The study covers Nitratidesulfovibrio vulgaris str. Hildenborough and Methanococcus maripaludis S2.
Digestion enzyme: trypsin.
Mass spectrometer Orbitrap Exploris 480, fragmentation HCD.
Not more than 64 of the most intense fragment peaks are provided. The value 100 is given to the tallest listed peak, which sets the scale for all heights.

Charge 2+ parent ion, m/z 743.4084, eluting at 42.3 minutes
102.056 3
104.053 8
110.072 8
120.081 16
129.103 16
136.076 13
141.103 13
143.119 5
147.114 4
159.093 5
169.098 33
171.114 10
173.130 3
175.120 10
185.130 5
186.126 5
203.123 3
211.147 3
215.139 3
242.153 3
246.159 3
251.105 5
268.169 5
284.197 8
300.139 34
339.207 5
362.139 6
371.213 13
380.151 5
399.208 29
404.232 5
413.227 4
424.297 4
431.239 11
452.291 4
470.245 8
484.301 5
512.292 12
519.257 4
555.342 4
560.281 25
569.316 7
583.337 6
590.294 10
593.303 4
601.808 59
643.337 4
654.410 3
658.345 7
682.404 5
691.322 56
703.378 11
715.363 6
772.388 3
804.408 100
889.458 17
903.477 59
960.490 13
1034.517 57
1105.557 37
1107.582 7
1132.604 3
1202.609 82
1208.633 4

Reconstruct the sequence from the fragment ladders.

The 2+ precursor ion, m/z 743.4084, has neutral mass 1484.802 Da.

y ladder as read from the C-terminus, with water plus a proton (19.018) as the base:
y1 175.120: +156.102 = R
y2 246.159: +71.039 = A
y4 431.239: +185.080 = a gap consistent with A + N, or G + Q
y5 560.281: +129.042 = E
y6 691.322: +131.041 = M
y7 804.408: +113.086 = L/I
y8 903.477: +99.069 = V
y9 1034.517: +131.040 = M
y10 1105.557: +71.040 = A
y11 1202.609: +97.052 = P
Delta mass, final y ion to intact peptide (MH+): 283.20 = residues not identified by this step

b ladder, starting at 1.007 for a proton, read from the N-terminus:
b2 171.114: +170.107 = a gap consistent with A + V, or G + L/I
b3 284.197: +113.083 = L/I
b5 452.291: +168.094 = a gap consistent with A + P
b7 682.404: +230.113 = a gap consistent with M + V

Reading, N- to C-terminus: (170.107 Da)LPAMVLME(185.080 Da)AR (unresolved stretches are given as masses). Read L as L or I.

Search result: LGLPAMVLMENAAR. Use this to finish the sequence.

- LG: calculated 170.106, observed 170.107
- NA: calculated 185.080, observed 185.080
The whole peptide comes to 1484.784 Da, against 1484.802 measured.

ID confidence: 99%
Assigned peaks:
immonium E: 102.056
immonium M: 104.053
internal PA-CO: 141.103
a2: 143.119
internal PA: 169.098
b2: 171.114
y1: 175.120
internal LP: 211.147
y2: 246.159
internal GLP: 268.169
b3: 284.197
internal PAM: 300.139
internal GLPA: 339.207
internal PAMV: 399.208
y4-H2O: 413.227
a5: 424.297
y4: 431.239
b5: 452.291
internal PAMVL: 512.292
y5: 560.281
y11(2+): 601.808
internal PAMVLM: 643.337
y12(2+): 658.345
b7: 682.404
y6: 691.322
y7: 804.408
y8: 903.477
y9: 1034.517
y10: 1105.557
y11: 1202.609
Looks chimeric with: DYTFAWLADASAR/2 at m/z 743.86, with y5 519.257, y6 590.294, y7 703.378, y8 889.458, y9 960.490